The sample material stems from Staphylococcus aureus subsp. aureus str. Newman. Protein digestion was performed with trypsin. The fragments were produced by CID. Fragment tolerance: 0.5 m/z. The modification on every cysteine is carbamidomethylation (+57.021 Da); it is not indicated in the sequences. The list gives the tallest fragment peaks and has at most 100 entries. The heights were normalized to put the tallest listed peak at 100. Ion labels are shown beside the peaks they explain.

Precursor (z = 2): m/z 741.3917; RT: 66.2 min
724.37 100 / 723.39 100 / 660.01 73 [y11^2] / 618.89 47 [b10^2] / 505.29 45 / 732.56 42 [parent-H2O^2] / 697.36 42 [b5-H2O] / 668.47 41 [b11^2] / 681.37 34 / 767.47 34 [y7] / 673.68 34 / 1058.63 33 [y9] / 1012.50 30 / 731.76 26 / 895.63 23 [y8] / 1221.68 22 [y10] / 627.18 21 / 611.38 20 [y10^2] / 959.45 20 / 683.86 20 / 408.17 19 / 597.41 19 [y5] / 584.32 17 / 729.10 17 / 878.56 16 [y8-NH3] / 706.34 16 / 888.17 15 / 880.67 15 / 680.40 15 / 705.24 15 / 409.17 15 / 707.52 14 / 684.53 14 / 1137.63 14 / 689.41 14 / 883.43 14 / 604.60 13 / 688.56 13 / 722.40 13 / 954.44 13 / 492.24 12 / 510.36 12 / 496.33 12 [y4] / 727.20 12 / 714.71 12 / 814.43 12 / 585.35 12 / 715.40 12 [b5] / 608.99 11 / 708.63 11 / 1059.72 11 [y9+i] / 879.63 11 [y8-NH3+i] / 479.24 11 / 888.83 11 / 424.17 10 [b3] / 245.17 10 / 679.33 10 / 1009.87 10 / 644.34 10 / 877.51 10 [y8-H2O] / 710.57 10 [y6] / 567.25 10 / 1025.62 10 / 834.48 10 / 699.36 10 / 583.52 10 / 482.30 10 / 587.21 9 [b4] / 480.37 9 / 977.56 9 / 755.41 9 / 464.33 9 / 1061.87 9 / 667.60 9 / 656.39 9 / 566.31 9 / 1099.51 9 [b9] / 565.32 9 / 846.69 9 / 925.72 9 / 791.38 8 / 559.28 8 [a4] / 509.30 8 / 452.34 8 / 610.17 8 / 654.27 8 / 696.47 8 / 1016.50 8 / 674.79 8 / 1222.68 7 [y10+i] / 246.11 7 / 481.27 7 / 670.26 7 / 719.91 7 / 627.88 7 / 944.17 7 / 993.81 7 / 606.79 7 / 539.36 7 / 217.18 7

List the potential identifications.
{"YPYYQGITLHVK": "99%"}

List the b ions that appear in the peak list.
b3, b4, b5, b9, b10 and b11.

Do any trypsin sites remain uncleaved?
No missed cleavages.

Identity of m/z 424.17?
The signal at m/z 424.17 corresponds to b3, namely the first 3 residues (YPY), charge 1+.